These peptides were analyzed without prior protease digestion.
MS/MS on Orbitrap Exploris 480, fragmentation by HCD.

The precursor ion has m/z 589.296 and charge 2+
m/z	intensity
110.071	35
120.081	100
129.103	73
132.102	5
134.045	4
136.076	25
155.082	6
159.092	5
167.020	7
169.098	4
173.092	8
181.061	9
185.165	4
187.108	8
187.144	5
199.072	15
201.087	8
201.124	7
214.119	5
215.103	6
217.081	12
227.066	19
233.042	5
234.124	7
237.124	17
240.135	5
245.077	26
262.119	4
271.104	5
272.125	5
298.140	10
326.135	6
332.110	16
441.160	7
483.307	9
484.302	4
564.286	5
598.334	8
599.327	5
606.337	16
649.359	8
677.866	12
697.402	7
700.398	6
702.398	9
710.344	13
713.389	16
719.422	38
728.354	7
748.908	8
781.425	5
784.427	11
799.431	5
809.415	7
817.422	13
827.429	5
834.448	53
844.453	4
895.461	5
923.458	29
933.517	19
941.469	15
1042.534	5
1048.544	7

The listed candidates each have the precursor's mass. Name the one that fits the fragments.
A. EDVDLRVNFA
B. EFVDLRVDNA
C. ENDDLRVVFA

Candidate A, EDVDLRVNFA. b and y ions that find a matching peak: 10 for A, 1 for B and 3 for C.

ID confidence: 0.99
Ions assigned: 120.081 [immonium F], 187.108 [int DV-CO], 214.119 [int VN], 215.103 [int DV], 217.081 [a2], 227.066 [b2-H2O], 234.124 [int NF-CO], 237.124 [y2], 245.077 [b2], 262.119 [int NF], 326.135 [b3-H2O], 441.160 [b4-H2O], 483.307 [int LRVN], 606.337 [y5], 702.398 [y6-NH3], 710.344 [b6-H2O], 719.422 [y6], 728.354 [b6], 799.431 [a7], 809.415 [b7-H2O], 817.422 [y7-NH3], 827.429 [b7], 834.448 [y7], 923.458 [b8-H2O], 933.517 [y8], 941.469 [b8], 1048.544 [y9]